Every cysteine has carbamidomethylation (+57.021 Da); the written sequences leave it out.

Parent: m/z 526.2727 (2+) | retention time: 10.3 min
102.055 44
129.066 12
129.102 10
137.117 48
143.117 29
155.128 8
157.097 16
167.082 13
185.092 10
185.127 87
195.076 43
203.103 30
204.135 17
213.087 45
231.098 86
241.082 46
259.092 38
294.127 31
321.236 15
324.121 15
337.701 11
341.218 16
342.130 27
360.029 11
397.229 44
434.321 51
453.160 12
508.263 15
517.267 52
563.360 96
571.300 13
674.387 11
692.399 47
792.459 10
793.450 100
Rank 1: EETEELK(+8.01)R(+10.01) 0.99
Monoisotopic mass: 1050.5312 Da | Backbone bonds with an ion: 6 of 7 | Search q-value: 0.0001 | From protein: X-ray repair cross-complementing protein 6 (XRCC6, P12956) | Residues: 332-339 | Order taken from the database: none
Explained peaks:
102.055,a1
185.127,y1
231.098,a2
241.082,b2-H2O
259.092,b2
321.236,y2
337.701,y5-H2O 2+
342.130,b3-H2O
397.229,y6 2+
434.321,y3
517.267,p-H2O 2+
563.360,y4
674.387,y5-H2O
692.399,y5
793.450,y6

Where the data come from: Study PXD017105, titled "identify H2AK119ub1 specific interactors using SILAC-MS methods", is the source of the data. Sample source (organism): Homo sapiens. Sample conditions: strain: HEK293T; material: nuclear extract pull-down; extract: mononucleosome pull-down, in-gel digest; bait: H2AK119ub1 mononucleosome and unmodified H2A mononucleosome mixed. Digestion was done with trypsin. The peptide ions were fragmented by HCD; the mass spectrometer was Q Exactive.